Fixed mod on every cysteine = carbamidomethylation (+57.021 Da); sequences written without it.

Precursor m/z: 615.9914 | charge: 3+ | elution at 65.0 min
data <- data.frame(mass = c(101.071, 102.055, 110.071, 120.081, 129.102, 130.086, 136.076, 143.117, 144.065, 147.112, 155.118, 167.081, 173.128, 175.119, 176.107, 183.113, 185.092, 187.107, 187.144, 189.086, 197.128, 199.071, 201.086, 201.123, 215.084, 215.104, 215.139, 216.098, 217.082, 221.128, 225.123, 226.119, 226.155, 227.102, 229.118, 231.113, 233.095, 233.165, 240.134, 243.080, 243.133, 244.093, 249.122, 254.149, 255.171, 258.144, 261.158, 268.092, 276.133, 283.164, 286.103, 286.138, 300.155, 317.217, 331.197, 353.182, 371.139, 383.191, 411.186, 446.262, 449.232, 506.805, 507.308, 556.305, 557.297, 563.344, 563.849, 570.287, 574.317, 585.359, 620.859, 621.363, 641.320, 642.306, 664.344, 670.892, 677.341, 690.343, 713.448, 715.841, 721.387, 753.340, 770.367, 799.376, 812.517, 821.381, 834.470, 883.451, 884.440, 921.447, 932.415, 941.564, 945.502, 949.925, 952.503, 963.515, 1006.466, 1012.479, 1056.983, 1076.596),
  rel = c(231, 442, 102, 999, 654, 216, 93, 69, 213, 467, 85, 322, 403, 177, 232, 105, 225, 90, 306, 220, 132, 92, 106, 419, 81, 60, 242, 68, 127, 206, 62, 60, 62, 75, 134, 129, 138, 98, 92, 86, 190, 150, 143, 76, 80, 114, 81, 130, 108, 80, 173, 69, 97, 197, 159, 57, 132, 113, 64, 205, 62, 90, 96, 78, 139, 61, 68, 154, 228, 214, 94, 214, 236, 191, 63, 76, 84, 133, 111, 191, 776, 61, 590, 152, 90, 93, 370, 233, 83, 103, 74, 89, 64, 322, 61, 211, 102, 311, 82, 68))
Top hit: KPENTAELEIFQEGIK 99%
Modified residues: none | Formula: C82H132N20O28 | Theoretical neutral mass: 1844.9520 Da | Share of listed intensity explained: 40% | Bond coverage: 11 of 15 | Precursor neutral mass: 1844.952 Da | Stretches of unproven order: K1-P2, E3-T5, G14-I15
Peak annotations: 101.071 immonium Q, 102.055 immonium E, 120.081 immonium F, 129.102 y1-H2O, 130.086 y1-NH3, 147.112 y1, 226.119 b4-H2O^2+, 226.155 b2, 300.155 internal EGI, 317.217 y3, 446.262 y4, 556.305 y5-H2O, 557.297 y5-NH3, 570.287 b5, 574.317 y5, 641.320 b6, 721.387 y6, 753.340 b7-NH3, 770.367 b7, 834.470 y7, 883.451 b8, 945.502 y8-H2O, 963.515 y8, 1076.596 y9

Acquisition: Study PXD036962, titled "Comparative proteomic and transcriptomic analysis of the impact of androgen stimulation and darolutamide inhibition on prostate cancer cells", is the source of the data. Species sampled: Homo sapiens. Sample conditions: strain: VCaP; material: prostate cancer cell line. Digest: trypsin. Instrument: Q Exactive Plus; fragmentation: HCD.